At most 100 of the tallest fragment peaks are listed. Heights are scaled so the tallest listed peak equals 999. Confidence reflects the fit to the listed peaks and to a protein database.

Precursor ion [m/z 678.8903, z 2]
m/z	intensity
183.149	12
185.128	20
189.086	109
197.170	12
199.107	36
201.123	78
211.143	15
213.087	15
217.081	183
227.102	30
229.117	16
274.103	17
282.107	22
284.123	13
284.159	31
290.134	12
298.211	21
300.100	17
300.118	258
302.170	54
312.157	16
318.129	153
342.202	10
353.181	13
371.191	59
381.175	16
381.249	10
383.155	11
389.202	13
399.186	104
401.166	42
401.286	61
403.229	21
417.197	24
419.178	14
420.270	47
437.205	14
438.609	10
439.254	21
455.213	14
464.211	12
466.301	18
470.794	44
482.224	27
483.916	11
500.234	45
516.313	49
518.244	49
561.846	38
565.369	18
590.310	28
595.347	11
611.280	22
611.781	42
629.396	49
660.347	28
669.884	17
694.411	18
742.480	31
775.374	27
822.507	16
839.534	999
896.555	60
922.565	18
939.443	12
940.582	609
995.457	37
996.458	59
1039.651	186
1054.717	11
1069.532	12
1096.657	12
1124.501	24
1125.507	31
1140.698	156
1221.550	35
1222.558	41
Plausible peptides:
- SETVTPLIDILR | 99%
Elemental formula: C60H105N15O20; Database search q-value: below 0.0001; Source protein: Acylphosphatase-like domain-containing protein (CTHT_0009720, G0S0E4); Protein positions: 202-213; Measured neutral mass: 1355.766 Da; Order taken from the database: S1-E2, I10-R12
Labelled peaks: 183.149: int(PL-28) | 189.086: a2 | 199.107: int(TP) | 201.123: int(TV) | 211.143: int(PL) | 217.081: b2 | 229.117: int(ID) | 284.159: int(TVT-18) | 290.134: a3 | 300.118: b3-18 | 302.170: int(TVT) | 318.129: b3 | 342.202: int(LID) | 389.202: a4 | 399.186: b4-18 | 401.286: y3 | 417.197: b4 | 420.270: y7^2+ | 439.254: int(PLID) | 470.794: y8^2+ | 500.234: b5-18 | 516.313: y4 | 518.244: b5 | 561.846: y10-18^2+ | 629.396: y5 | 669.884: precursor-18^2+ | 742.480: y6 | 822.507: y7-17 | 839.534: y7 | 922.565: y8-18 | 940.582: y8 | 1039.651: y9 | 1140.698: y10
Apparently also in the isolation window: LALVESVVPEGYDAWVER, 3+, precursor 678.02. Ions: 185.128: b2 | 298.211: b3 | 403.229: y3 | 660.347: y5 | 775.374: y6 | 995.457: y8 | 1124.501: y9 | 1221.550: y10

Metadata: This sample is of Thermochaetoides thermophila origin. Recorded for this sample: material: purified mitochondrial complex I. Peptides were generated by digestion with trypsin. The spectra come from Orbitrap Fusion Lumos, and fragmentation was by HCD.